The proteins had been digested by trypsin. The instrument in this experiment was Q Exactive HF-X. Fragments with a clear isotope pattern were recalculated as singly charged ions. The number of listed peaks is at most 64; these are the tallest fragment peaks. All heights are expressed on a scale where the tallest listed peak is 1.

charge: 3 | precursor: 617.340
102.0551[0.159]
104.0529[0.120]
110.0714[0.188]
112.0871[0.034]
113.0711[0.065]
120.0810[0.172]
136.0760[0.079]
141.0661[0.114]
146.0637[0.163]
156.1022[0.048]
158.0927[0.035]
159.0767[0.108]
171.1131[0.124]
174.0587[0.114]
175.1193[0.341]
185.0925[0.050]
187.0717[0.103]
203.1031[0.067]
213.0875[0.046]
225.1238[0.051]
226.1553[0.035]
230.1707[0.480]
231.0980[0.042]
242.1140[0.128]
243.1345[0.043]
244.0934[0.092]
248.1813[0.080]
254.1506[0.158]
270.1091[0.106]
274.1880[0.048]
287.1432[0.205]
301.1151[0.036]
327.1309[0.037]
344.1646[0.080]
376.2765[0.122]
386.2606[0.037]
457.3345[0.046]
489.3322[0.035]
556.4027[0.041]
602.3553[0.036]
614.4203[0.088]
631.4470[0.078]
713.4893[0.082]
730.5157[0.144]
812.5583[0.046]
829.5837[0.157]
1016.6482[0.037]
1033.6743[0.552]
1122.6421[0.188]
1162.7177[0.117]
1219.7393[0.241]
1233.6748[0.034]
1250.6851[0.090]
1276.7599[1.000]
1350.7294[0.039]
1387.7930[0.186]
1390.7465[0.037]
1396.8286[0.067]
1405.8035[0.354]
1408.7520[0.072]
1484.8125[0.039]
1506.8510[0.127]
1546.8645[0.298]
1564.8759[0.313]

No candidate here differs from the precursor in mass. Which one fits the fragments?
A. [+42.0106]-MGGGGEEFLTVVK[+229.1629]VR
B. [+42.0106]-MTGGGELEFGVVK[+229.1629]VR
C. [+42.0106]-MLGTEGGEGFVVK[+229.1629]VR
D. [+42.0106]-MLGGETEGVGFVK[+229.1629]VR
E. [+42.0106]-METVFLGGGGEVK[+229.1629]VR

C - [+42.0106]-MLGTEGGEGFVVK[+229.1629]VR.

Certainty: 0.99
Assignments:
  102.0551 immonium E
  104.0529 immonium M
  112.0871 immonium R-NH3
  120.0810 immonium F
  141.0661 GT-H2O internal
  146.0637 a1
  158.0927 y1-NH3
  159.0767 GT internal
  171.1131 LG internal
  174.0587 b1
  175.1193 y1
  187.0717 EG internal
  203.1031 TE-CO internal
  213.0875 TE-H2O internal
  230.1707 intact tag
  231.0980 TE internal
  244.0934 EGG internal
  274.1880 y2
  287.1432 b2
  301.1151 GGEG internal
  344.1646 b3
  457.3345 VK[+229.1629] internal
  556.4027 VVK[+229.1629] internal
  614.4203 y3-NH3
  631.4470 y3
  713.4893 y4-NH3
  730.5157 y4
  812.5583 y5-NH3
  829.5837 y5
  1016.6482 y7-NH3
  1033.6743 y7
  1162.7177 y8
  1219.7393 y9
  1276.7599 y10
  1387.7930 y11-H2O
  1405.8035 y11
  1506.8510 y12